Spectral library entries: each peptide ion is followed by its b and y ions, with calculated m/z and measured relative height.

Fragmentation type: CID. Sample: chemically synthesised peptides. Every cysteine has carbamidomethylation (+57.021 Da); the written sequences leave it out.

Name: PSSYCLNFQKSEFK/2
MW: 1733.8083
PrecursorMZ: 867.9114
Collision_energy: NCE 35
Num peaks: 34
272.1241 37 b3
294.1812 22 y2
423.2238 11 y3
435.1874 7 b4
457.2425 4 y7²⁺
510.2558 48 y4
514.2640 7 y8²⁺
570.8060 7 y9²⁺
595.2181 19 b5
613.2872 11 b10²⁺
638.3508 48 y5
650.8214 11 y10²⁺
656.8032 19 b11²⁺
708.3021 33 b6
721.3245 56 b12²⁺
732.3530 37 y11²⁺
766.4094 41 y6
775.8690 59 y12²⁺
794.8586 19 b13²⁺
819.3851 100 y13²⁺
822.3451 44 b7
913.4778 52 y7
969.4135 19 b8
1027.5208 89 y8
1097.4720 15 b9
1140.6047 44 y9
1225.5670 30 b10
1300.6354 48 y10
1312.5990 7 b11
1441.6416 70 b12
1463.6987 19 y11
1550.7308 4 y12
1588.7101 11 b13
1637.7628 4 y13

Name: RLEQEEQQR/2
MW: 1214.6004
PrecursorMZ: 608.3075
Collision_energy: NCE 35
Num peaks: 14
303.1775 15 y2
399.2350 30 b3
431.2361 62 y3
527.2936 7 b4
530.2569 100 y8²⁺
560.2787 61 y4
656.3362 11 b5
689.3213 8 y5
785.3788 82 b6
817.3799 64 y6
913.4374 46 b7
946.4225 18 y7
1041.4960 16 b8
1059.5065 46 y8

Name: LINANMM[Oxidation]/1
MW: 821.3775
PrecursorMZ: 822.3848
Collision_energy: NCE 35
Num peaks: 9
297.0937 14 y2
341.2183 3 b3
411.1367 25 y3
412.2554 7 b4
482.1738 23 y4
526.2984 33 b5
596.2167 46 y5
657.3389 100 b6
709.3008 3 y6

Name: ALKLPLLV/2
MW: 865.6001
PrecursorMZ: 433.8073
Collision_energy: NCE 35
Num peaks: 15
185.1284 29 b2
231.1703 39 y2
313.2234 11 b3
318.7258 3 b6²⁺
344.2544 3 y3
375.2678 100 b7²⁺
398.2888 5 y7²⁺
426.3075 19 b4
441.3072 18 y4
523.3602 2 b5
554.3912 27 y5
636.4443 73 b6
682.4861 89 y6
749.5284 88 b7
795.5703 2 y7

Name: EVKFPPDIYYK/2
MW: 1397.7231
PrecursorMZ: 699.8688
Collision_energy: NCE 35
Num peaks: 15
310.1761 2 y2
357.2133 5 b3
473.2395 2 y3
504.2816 23 b4
521.7659 1 y8²⁺
545.2844 2 b9²⁺
586.3235 38 y4
601.3344 1 b5
635.3475 27 y10²⁺
798.4033 4 y6
813.4141 4 b7
895.4560 100 y7
1042.5244 29 y8
1170.6194 2 y9
1252.6249 3 b10

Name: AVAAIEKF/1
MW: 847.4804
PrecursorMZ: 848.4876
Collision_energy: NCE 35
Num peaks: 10
242.1499 7 b3
294.1812 13 y2
313.1870 51 b4
423.2238 32 y3
426.2711 63 b5
536.3079 26 y4
555.3137 100 b6
607.3450 24 y5
678.3821 37 y6
683.4086 60 b7